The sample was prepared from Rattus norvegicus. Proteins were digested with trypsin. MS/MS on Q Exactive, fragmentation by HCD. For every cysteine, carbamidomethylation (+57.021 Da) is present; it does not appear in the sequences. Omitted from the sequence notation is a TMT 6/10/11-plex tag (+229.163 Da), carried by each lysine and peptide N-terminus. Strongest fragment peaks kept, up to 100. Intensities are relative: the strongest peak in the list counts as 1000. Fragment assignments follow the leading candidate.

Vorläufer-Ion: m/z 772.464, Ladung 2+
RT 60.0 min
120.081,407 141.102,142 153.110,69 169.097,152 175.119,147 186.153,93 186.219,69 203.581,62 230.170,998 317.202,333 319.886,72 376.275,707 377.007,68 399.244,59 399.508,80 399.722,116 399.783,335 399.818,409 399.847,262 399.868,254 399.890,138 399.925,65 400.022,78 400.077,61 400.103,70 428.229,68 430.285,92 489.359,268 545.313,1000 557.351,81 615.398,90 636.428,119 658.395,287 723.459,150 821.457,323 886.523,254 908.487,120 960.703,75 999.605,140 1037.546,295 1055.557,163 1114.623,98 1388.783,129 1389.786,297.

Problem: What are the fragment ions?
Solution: y1 +K = 376.275, y2 +I = 489.359, y3 +F = 636.428, y4 +S = 723.459, y5 +Y = 886.523, y6 +I = 999.605, y7 +D = 1114.623, b1 +S = 317.202, b2 +L = 430.285, b3 +D = 545.313, b4 +I = 658.395, b5 +Y = 821.457, b6 +S = 908.487, b7 +F = 1055.557, b7-18 = 1037.546, F immonium = 120.081, whole tag = 230.170

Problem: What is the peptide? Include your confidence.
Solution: SLDIYSFIK - 0.99

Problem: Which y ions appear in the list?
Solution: y1, y2, y3, y4, y5, y6 and y7.

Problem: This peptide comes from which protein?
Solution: Translation initiation factor eIF2B subunit gamma (Eif2b3, P70541), residues 260 to 268.